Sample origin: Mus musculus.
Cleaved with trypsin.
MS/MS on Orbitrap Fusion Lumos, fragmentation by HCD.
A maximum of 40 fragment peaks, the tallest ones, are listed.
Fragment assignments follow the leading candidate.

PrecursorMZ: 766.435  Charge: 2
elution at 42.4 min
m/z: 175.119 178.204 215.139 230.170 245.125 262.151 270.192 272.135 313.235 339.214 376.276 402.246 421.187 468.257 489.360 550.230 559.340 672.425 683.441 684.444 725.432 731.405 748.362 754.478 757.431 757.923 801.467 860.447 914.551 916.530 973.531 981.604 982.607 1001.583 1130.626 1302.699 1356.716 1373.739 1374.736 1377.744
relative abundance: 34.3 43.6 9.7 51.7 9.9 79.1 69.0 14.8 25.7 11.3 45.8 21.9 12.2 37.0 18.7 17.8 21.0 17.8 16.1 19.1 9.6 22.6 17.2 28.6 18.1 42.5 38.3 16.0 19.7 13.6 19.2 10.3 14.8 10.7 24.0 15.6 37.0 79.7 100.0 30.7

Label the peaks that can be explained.
175.12  y1 +R
402.25  y3 +LN
731.41  y6 +ISE
860.45  y7 +E
973.53  y8 +I
559.34  b3 +NSK(+229.16)
672.43  b4 +I
801.47  b5 +E
914.55  b6 +I
1001.58  b7 +S
1130.63  b8 +E
272.14  y2-NH3
757.43  precursor-H2O++
757.92  precursor-NH3++
230.17  tag ion

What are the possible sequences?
{"NSK(+229.16)IEISELNR": 0.99}

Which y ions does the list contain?
y1, y3, y6, y7 and y8.

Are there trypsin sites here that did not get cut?
1 (after K3).

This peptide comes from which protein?
Keratin, type II cytoskeletal 1 (KRT1, P04264, Homo sapiens), residues 393 to 403.

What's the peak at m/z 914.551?
m/z 914.551 is identified as b6, representing the first 6 residues (NSKIEI), charge 1+.